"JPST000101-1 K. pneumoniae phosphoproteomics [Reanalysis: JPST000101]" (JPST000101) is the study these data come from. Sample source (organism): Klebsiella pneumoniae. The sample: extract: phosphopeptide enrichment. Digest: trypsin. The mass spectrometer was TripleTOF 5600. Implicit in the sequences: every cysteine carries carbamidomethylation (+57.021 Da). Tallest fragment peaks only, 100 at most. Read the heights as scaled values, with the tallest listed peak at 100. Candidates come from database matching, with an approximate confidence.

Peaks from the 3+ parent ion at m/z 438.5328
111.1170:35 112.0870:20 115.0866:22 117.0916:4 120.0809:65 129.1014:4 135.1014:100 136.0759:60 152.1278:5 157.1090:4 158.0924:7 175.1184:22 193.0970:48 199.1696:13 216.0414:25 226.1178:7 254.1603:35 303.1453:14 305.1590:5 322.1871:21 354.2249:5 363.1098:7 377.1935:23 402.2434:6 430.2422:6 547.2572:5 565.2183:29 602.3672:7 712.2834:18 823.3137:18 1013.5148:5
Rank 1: GYRPQFY[Phospho]FR
Confidence: 0.99
Formula: C60H81N16O16P
Calculated monoisotopic mass: 1312.5754 Da
Mass error: +0.9 ppm
Intensity explained: 64%
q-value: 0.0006
Protein: Elongation factor Tu (tufA, A6TEX7)
Taxon: Klebsiella pneumoniae
Order not shown by the fragments: G1-Y2, P4-Q5
Ion assignments: 120.08 F immonium, 136.08 Y immonium, 193.10 a2, 254.16 int(RP), 565.22 y3, 216.04 Y(ph) immonium, 377.19 b3, 175.12 y1, 322.19 y2, 112.09 R-NH3 immonium, 712.28 y4, 823.31 y5-NH3, 158.09 y1-NH3, 226.12 int(PQ), 547.26 y7 2+, 305.16 y2-NH3, 157.11 y1-H2O